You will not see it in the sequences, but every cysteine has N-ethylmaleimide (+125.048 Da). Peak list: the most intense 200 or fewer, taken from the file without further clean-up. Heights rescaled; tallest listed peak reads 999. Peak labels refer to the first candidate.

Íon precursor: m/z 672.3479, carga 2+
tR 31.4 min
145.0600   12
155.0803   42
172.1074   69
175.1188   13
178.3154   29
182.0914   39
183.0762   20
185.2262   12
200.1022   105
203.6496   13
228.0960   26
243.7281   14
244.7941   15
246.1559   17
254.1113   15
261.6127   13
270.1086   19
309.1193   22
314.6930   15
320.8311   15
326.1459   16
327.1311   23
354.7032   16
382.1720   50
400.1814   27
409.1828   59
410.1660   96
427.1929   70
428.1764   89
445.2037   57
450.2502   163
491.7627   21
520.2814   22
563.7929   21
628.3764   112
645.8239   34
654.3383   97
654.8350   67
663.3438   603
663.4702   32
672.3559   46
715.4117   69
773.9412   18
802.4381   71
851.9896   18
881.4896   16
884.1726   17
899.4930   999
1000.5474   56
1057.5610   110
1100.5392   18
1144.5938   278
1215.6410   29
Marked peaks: 899.4930 is y9, 663.3438 is parent-18^2, 1144.5938 is y12, 450.2502 is y9^2, 628.3764 is y6, 1057.5610 is y11, 200.1022 is b2, 428.1764 is b5-17, 802.4381 is y8, 427.1929 is b5-18, 715.4117 is y7, 172.1074 is a2, 445.2037 is b5, 1000.5474 is y10, 182.0914 is b2-18, 1215.6410 is y13, 327.1311 is b4-17, 520.2814 is y11-18^2, 563.7929 is y12-18^2, 183.0762 is b2-17, 270.1086 is b3-17, 246.1559 is y2, 881.4896 is y9-18, 326.1459 is b4-18, 175.1188 is y1, 145.0600 is int. SG
Sequences that fit:
* QASGTPSSPTALAR	0.99
Mods: none
Mass error: -2.1 ppm
Bonds covered: 10 of 13
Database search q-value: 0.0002
Measured neutral mass: 1342.681 Da

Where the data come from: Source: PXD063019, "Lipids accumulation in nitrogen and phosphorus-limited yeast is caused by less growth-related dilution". The study's record names Yarrowia lipolytica and Rhodotorula toruloides. Sample details: strain: IFO0880; material: cells; method: label-free data-dependent acquisition, Orbitrap Fusion Lumos. For digestion, trypsin was used. Acquired with HCD fragmentation.